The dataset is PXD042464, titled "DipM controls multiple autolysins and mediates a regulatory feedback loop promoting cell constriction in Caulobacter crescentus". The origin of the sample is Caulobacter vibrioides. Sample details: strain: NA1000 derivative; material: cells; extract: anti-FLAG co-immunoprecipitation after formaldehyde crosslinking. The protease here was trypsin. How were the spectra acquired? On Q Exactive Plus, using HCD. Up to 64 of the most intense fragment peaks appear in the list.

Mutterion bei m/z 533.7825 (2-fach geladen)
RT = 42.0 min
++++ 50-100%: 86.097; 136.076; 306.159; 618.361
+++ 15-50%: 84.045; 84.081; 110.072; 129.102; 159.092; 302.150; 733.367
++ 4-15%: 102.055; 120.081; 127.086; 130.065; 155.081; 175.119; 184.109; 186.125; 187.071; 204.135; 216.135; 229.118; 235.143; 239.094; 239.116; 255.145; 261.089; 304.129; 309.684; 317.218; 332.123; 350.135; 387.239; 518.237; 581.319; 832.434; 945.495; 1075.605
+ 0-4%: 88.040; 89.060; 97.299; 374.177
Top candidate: EGYVPGFLGK (confidence 0.99)
Modified residues: none
Precursor mass error: +0.9 ppm
Intensity explained: 62%
Bond coverage: 5 of 9
Protein's organism: Caulobacter vibrioides
Interpreted peaks:
  84.045 imm. E-H2O
  84.081 imm. K-NH3
  86.097 imm. L/I
  102.055 a1
  120.081 imm. F
  127.086 internal PG-CO
  129.102 y1-H2O
  136.076 imm. Y
  155.081 internal PG
  186.125 y2-H2O
  187.071 b2
  204.135 y2
  302.150 internal PGF
  309.684 y6++
  317.218 y3
  332.123 b3-H2O
  350.135 b3
  618.361 y6